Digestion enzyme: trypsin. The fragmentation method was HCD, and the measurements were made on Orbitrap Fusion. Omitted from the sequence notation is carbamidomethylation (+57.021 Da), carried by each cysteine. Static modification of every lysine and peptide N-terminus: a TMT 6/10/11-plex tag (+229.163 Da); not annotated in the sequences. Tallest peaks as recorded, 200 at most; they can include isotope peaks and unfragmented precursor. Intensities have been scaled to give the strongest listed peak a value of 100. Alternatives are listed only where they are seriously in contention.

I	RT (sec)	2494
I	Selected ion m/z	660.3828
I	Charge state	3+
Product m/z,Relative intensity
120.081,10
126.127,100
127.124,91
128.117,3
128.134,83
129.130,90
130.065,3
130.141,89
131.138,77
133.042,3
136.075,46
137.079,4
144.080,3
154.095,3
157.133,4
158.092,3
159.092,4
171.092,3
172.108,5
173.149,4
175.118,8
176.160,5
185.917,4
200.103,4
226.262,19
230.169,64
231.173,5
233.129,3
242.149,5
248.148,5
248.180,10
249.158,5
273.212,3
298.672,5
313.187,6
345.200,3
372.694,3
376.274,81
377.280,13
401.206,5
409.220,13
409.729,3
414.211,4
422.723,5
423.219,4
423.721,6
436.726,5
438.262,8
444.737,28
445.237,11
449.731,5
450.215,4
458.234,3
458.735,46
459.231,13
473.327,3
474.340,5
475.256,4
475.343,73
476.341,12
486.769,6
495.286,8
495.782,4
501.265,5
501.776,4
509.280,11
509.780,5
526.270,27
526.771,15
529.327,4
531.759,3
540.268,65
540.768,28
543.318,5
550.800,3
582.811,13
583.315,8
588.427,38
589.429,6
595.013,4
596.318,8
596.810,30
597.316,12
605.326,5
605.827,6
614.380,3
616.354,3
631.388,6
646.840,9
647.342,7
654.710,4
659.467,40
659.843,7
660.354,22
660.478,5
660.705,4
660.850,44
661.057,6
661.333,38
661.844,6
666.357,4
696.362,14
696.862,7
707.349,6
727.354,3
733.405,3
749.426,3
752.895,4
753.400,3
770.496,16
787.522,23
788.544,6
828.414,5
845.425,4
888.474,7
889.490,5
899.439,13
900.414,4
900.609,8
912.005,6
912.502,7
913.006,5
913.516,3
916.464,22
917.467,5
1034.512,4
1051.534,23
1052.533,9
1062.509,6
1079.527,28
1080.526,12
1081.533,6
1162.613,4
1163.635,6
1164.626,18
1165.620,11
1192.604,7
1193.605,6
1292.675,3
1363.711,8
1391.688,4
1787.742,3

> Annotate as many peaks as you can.
376.274 y1 +K, 475.343 y2 +V, 588.427 y3 +I, 787.522 y5 +QA, 900.609 y6 +I, 345.200 b1 +D, 372.694 b4++ +REN, 845.425 b5 +T, 423.219 b5++, 916.464 b6 +A, 458.735 b6++, 1079.527 b7 +Y, 540.268 b7++, 1192.604 b8 +I, 596.810 b8++, 1391.688 b10 +QA, 696.362 b10++, 752.895 b11++ +I, 770.496 y5-NH3, 242.149 b2-H2O++, 727.354 b4-NH3, 828.414 b5-NH3, 414.211 b5-H2O++, 899.439 b6-NH3, 449.731 b6-H2O++, 450.215 b6-NH3++, 1062.509 b7-NH3, 531.759 b7-NH3++, 888.474 a6, 1051.534 a7, 1363.711 a10, 654.710 parent-NH3+++, 172.108 int. QA-CO, 200.103 int. QA, 313.187 int. IQA, 136.075 Imm-Y, 230.169 tag ion, 126.127 tag reporter, 127.124 tag reporter, 128.134 tag reporter, 129.130 tag reporter, 130.141 tag reporter, 131.138 tag reporter, 137.079 Imm-Y isotope, 231.173 tag ion isotope, 377.280 y1 isotope, 476.341 y2 isotope, 540.768 b7++ isotope, 589.429 y3 isotope, 597.316 b8++ isotope, 696.862 b10++ isotope, 753.400 b11++ isotope, 917.467 b6 isotope, 1052.533 a7 isotope, 1080.526 b7 isotope, 1081.533 b7 2nd isotope, 1193.605 b8 isotope

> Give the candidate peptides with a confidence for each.
DRENTAYIQAIVK
ID confidence: 0.99
Could also be: none close

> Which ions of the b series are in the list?
b1, b4, b5, b6, b7, b8, b10 and b11.

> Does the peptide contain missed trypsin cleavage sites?
The count is 1, after R2.

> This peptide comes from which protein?
Probable ATP-dependent RNA helicase DHX40 (DHX40, Q8IX18), residues 249 to 261.

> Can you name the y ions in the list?
y1, y2, y3, y5 and y6.